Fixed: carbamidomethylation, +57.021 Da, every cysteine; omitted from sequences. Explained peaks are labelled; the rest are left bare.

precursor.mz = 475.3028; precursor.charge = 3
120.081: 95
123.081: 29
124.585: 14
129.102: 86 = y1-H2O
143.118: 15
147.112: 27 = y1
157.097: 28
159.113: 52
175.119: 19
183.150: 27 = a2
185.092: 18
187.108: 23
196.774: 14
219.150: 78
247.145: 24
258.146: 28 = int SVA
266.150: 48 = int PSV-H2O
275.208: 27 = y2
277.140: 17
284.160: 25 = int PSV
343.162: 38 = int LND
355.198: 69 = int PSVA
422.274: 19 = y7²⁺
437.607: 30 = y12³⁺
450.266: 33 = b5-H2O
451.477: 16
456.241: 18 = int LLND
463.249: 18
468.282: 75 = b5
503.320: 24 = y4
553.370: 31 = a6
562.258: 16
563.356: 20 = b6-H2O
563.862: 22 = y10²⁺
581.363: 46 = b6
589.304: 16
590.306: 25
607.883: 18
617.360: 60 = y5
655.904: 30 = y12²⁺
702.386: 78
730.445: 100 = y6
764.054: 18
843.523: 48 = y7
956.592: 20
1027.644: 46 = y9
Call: LPSVALLLNDLKK, probability 0.99
PTMs: none | Calculated mass: 1422.8810 Da | Precursor error: +3.9 ppm | Bond coverage: 10 of 12 | Protein: Protein ECT2 (Ect2, Q07139) | Location: 600-612

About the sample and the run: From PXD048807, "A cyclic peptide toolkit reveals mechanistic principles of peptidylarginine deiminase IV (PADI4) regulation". The sample comes from Mus musculus. Sample conditions: strain: E14 mouse embryonic stem cells; material: cell lysate; genotype: stable expression of human PADI4; extract: cyclic peptide pull-down. The digesting enzyme was trypsin. Tandem mass spectra were obtained on Q Exactive by means of HCD fragmentation.